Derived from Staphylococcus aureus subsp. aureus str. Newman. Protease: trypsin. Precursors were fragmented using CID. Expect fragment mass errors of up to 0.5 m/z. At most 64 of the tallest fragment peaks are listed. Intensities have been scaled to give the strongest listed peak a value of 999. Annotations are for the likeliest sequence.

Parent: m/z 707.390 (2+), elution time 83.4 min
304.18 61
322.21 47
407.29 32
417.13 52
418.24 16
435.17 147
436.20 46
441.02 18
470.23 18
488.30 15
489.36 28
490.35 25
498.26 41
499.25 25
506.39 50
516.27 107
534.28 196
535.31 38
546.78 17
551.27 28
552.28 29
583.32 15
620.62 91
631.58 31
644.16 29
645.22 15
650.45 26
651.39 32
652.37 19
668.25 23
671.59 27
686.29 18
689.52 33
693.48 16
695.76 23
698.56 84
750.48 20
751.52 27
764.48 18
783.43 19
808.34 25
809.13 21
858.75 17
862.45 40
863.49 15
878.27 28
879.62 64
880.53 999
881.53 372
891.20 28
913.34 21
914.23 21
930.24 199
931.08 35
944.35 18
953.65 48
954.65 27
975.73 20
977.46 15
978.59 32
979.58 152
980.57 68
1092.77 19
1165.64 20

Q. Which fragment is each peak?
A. y4 470.23 | y5 583.32 | y8 880.53 | y9 979.58 | y11++ 620.62 | b3 322.21 | b4 435.17 | b5 534.28 | y8-H2O 862.45 | b3-H2O 304.18 | b5-H2O 516.27 | a4 407.29 | a5 506.39 | precursor-H2O++ 698.56 | b4 iso1 436.20 | b5 iso1 535.31 | y8 iso1 881.53 | y9 iso1 980.57

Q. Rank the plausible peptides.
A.
- SSFLVPSLIEGHK 99%

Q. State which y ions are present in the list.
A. y4, y5, y8, y9 and y11.

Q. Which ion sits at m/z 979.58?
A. The peak at m/z 979.58 is assigned to y9, which represents the last 9 residues (VPSLIEGHK), charge 1+.

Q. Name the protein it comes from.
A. Putative hemin transport system permease protein HrtB (NWMN_0250, A0A0H3K6N2), residues 109 to 121.